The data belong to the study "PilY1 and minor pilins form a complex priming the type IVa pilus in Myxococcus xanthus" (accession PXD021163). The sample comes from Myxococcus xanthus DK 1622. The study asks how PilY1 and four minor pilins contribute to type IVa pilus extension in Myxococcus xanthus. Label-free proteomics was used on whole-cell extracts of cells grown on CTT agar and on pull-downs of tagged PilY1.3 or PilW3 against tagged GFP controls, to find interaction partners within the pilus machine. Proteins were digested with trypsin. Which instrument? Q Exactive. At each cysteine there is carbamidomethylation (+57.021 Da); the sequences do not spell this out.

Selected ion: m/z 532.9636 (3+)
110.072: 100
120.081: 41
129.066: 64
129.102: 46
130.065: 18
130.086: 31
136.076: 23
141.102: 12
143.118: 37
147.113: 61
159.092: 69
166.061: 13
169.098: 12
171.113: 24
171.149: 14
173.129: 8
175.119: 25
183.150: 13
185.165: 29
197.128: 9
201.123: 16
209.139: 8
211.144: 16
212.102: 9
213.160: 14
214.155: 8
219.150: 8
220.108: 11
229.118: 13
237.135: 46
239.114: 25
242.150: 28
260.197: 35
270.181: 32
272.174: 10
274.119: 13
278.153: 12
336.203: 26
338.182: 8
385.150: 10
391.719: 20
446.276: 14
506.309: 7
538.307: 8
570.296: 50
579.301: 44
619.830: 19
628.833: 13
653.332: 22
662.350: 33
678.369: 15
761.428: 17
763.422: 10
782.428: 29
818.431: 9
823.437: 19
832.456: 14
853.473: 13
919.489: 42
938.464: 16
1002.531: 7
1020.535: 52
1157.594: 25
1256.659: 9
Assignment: AGIVVHTSAVESWLK
Estimated probability: 99%
Error: +1.1 ppm | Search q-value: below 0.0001 | Protein's organism: Myxococcus xanthus | Observed mass: 1595.869 Da
Fragment annotation:
110.072: 100 <immonium H>
120.081: 41 <unassigned>
129.066: 64 <b(2)>
129.102: 46 <y(1)-H2O>
130.065: 18 <unassigned>
130.086: 31 <y(1)-NH3>
136.076: 23 <unassigned>
141.102: 12 <unassigned>
143.118: 37 <int(GI-CO)>
147.113: 61 <y(1)>
159.092: 69 <immonium W>
166.061: 13 <unassigned>
169.098: 12 <unassigned>
171.113: 24 <int(GI)>
171.149: 14 <unassigned>
173.129: 8 <unassigned>
175.119: 25 <unassigned>
183.150: 13 <unassigned>
185.165: 29 <int(IV-CO)>
197.128: 9 <unassigned>
201.123: 16 <int(VE-CO)>
209.139: 8 <int(VH-CO)>
211.144: 16 <unassigned>
212.102: 9 <unassigned>
213.160: 14 <int(IV)>
214.155: 8 <a(3)>
219.150: 8 <unassigned>
220.108: 11 <unassigned>
229.118: 13 <int(VE)>
237.135: 46 <int(VH)>
239.114: 25 <int(HT)>
242.150: 28 <b(3)>
260.197: 35 <y(2)>
270.181: 32 <int(GIV)>
272.174: 10 <unassigned>
274.119: 13 <int(SW)>
278.153: 12 <unassigned>
336.203: 26 <int(VVH)>
338.182: 8 <int(VHT)>
385.150: 10 <unassigned>
391.719: 20 <unassigned>
446.276: 14 <y(3)>
506.309: 7 <unassigned>
538.307: 8 <unassigned>
570.296: 50 <y(10)-H2O 2+>
579.301: 44 <y(10) 2+>
619.830: 19 <y(11)-H2O 2+>
628.833: 13 <y(11) 2+>
653.332: 22 <unassigned>
662.350: 33 <y(5)>
678.369: 15 <y(12) 2+>
761.428: 17 <unassigned>
763.422: 10 <y(14) 2+>
782.428: 29 <unassigned>
818.431: 9 <unassigned>
823.437: 19 <unassigned>
832.456: 14 <y(7)>
853.473: 13 <unassigned>
919.489: 42 <y(8)>
938.464: 16 <unassigned>
1002.531: 7 <y(9)-H2O>
1020.535: 52 <y(9)>
1157.594: 25 <y(10)>
1256.659: 9 <y(11)>